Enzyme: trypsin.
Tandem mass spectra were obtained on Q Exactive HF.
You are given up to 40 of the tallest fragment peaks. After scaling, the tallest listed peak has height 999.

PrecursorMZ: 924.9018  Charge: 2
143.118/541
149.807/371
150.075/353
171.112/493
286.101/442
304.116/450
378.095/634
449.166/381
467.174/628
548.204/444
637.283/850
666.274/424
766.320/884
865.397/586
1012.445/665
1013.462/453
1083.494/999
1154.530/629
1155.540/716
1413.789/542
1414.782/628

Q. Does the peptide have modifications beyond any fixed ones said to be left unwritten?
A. Yes (oxidation on M3, acetylation on K12, carbamidomethylation on C13 and carbamidomethylation on C14).

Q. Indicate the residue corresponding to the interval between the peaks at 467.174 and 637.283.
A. The difference is 170.109, which corresponds to lysine (K) with acetylation, residue mass 170.106.

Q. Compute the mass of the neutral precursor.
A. Taking the proton mass 1.00728 off the m/z and then multiplying by 2 gives 1847.789 Da.

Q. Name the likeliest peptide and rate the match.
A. AVM[+15.9949]DDFAAFVEK[+42.0106]C[+57.0215]C[+57.0215]K (90%)

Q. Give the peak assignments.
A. y3 at 467.174 | y4 at 637.283 | y6 at 865.397 | y7 at 1012.445 | y9 at 1154.530 | b2 at 171.112 | b5 at 548.204 | b7 at 766.320 | b10 at 1083.494 | y3-H2O at 449.166 | a2 at 143.118 | int. M[+15.9949]DD at 378.095 | y9 13C at 1155.540

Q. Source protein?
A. Albumin (ALB, P02768), residues 570 to 584.